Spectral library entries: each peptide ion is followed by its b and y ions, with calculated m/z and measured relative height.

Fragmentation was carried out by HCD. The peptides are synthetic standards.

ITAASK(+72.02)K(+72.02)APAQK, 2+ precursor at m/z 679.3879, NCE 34
[147.113, 124][y1]  [215.139, 186][b2]  [275.171, 83][y2]  [286.176, 84][b3]  [346.208, 60][y3]  [357.213, 49][b4]  [443.261, 999][y4]  [457.769, 36][y7^2+]
[458.261, 21][b8^2+]  [501.285, 27][y8^2+]  [514.298, 463][y5]  [536.803, 28][y9^2+]  [644.361, 41][b6]  [714.414, 366][y6]  [914.531, 156][y7]  [915.515, 82][b8]
[1001.563, 423][y8]  [1072.600, 271][y9]  [1143.637, 282][y10]  [1244.684, 105][y11]

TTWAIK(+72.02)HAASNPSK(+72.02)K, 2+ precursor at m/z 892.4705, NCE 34
[147.113, 301][y1]  [203.103, 118][b2]  [347.229, 499][y2]  [389.182, 346][b3]  [434.261, 149][y3]  [460.219, 787][b4]  [531.314, 841][y4]  [573.303, 157][b5]
[606.323, 161][y10^2+]  [645.357, 157][y5]  [698.383, 155][y12^2+]  [732.389, 307][y6]  [803.426, 462][y7]  [874.463, 504][y8]  [910.478, 185][b7]  [981.515, 153][b8]
[1011.522, 999][y9]  [1052.552, 190][b9]  [1211.638, 558][y10]  [1253.627, 280][b11]  [1324.722, 225][y11]  [1395.759, 202][y12]  [1437.712, 123][b13]

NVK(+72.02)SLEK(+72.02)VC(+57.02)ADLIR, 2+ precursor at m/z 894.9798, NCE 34
[175.119, 720][y1]  [214.119, 362][b2]  [288.203, 747][y2]  [401.287, 659][y3]  [414.235, 999][b3]  [501.267, 150][b4]  [516.314, 217][y4]  [587.351, 248][y5]
[614.351, 31][b5]  [743.393, 80][b6]  [747.382, 120][y6]  [943.509, 66][b7]

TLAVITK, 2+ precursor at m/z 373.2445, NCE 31
[147.113, 262][y1]  [215.139, 351][b2]  [230.660, 4][y4^2+]  [248.160, 321][y2]  [286.176, 49][b3]  [322.721, 30][y6^2+]  [361.245, 185][y3]  [385.245, 104][b4]
[460.313, 124][y4]  [498.329, 9][b5]  [531.350, 999][y5]  [644.434, 118][y6]

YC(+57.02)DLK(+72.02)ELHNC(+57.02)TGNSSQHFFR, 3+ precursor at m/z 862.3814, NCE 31
[175.119, 999][y1]  [322.187, 396][y2]  [411.206, 94][y6^2+]  [469.256, 391][y3]  [540.255, 158][y9^2+]  [606.315, 350][y4]  [727.815, 103][y12^2+]  [734.373, 201][y5]
[752.328, 14][b5]  [782.332, 54][b12^2+]  [821.405, 42][y6]  [852.887, 24][y14^2+]  [1022.480, 234][y8]  [1079.502, 168][y9]  [1131.514, 383][b8]  [1180.549, 152][y10]
[1677.700, 48][b13]